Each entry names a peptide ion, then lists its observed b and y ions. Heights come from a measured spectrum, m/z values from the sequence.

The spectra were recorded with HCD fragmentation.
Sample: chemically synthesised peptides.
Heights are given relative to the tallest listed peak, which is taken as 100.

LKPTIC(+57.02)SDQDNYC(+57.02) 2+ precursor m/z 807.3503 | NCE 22
179.048 100 y1
242.186 94 b2
342.112 75 y2
440.287 9 b4
456.155 18 y3
553.371 26 b5
571.182 6 y4
579.777 2 b10^2
636.798 27 b11^2
699.240 12 y5
713.401 17 b6
718.330 73 b12^2
750.808 4 y12^2
800.433 8 b7
814.267 4 y6
901.299 10 y7
915.460 14 b8
1043.519 14 b9
1061.330 27 y8
1158.546 20 b10
1174.414 4 y9
1272.589 41 b11
1372.514 72 y11
1435.652 38 b12

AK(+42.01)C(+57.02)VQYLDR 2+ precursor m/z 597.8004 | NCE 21
175.119 5 y1
242.150 58 b2
290.146 10 y2
402.181 18 b3
403.230 9 y3
477.229 5 y7^2
501.249 7 b4
562.282 15 y8^2
566.293 20 y4
629.308 7 b5
694.352 25 y5
792.371 5 b6
793.420 27 y6
905.455 6 b7
953.451 100 y7

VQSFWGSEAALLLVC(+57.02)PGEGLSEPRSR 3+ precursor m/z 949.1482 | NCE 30
175.119 1 y1
228.134 41 b2
315.166 17 b3
462.235 1 b4
515.305 13 y4
592.805 6 y11^2
648.314 4 b5
672.820 8 y12^2
722.354 6 y13^2
778.896 10 y14^2
835.438 10 y15^2
891.980 8 y16^2
901.485 5 y8
927.499 13 y17^2
963.017 15 y18^2
1027.539 13 y19^2
1071.055 19 y20^2
1099.565 100 y21^2
1184.602 5 y11
1192.605 72 y22^2
1266.139 19 y23^2
1309.655 91 y24^2

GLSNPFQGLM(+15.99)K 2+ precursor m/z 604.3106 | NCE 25
147.113 6 y1
171.113 22 b2
258.145 9 b3
294.148 7 y2
372.188 8 b4
407.232 2 y3
418.720 49 y7^2
464.254 21 y4
469.241 2 b5
475.742 16 y8^2
519.258 13 y9^2
575.800 2 y10^2
592.312 8 y5
616.309 2 b6
739.381 8 y6
744.367 4 b7
836.433 100 y7
914.473 1 b9
950.476 14 y8
1037.508 23 y9
1061.508 2 b10